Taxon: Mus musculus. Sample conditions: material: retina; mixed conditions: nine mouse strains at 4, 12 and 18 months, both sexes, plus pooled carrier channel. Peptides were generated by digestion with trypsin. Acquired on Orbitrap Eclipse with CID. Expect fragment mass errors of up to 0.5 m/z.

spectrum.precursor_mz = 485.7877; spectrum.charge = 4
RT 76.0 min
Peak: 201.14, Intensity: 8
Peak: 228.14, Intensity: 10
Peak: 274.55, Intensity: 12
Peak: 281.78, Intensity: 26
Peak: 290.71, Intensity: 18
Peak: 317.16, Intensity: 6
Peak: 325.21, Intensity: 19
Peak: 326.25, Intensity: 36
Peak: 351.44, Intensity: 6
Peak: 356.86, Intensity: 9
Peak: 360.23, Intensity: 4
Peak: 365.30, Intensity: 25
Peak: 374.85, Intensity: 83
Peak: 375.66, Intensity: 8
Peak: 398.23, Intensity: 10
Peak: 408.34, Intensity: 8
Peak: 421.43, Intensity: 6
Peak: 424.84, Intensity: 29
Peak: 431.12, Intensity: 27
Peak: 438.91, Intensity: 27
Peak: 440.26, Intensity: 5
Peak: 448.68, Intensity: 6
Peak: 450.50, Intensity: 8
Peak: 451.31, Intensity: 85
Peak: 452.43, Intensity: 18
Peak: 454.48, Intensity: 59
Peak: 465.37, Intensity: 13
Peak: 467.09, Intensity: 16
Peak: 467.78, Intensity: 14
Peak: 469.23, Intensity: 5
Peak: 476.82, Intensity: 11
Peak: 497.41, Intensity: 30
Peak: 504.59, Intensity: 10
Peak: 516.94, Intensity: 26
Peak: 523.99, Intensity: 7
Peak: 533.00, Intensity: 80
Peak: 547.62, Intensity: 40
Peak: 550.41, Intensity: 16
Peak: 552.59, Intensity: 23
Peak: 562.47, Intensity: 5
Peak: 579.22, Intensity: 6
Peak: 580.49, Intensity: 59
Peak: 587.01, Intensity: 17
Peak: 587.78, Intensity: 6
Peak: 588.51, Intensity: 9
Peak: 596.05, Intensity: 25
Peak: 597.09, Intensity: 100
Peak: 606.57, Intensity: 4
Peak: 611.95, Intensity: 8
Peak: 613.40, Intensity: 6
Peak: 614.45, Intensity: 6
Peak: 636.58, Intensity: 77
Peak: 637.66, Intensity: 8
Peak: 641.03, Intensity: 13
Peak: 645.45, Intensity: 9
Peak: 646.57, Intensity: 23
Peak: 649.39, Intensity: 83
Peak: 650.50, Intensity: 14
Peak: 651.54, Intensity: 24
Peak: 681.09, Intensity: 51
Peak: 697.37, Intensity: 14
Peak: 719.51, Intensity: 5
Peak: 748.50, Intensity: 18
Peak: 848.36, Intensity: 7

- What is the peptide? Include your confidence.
  (tmtpro)-TSGVVQGVASVAEK(tmtpro) - 0.99

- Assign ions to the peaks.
  y2++ = 290.71, y3++ = 326.25, y1+ = 451.31, y1+ isotope = 452.43, a2+ = 465.37, y7++ = 504.59, b8++ = 516.94, y8-H2O++ = 523.99, y8++ = 533.00, b3+ = 550.41, b9++ = 552.59, y2-H2O+ = 562.47, y2+ = 580.49, b10-H2O++ = 587.01, b10++ = 596.05, y9++ = 597.09, b11-H2O++ = 636.58, b11++ = 645.45, y10++ = 646.57, b4+ = 649.39, b4+ isotope = 650.50, y3+ = 651.54, b12++ = 681.09, b5+ = 748.50

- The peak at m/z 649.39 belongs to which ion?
  The peak at m/z 649.39 belongs to b4+, i.e. the first 4 residues (TSGV), charge 1+.

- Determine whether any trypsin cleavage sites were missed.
  None.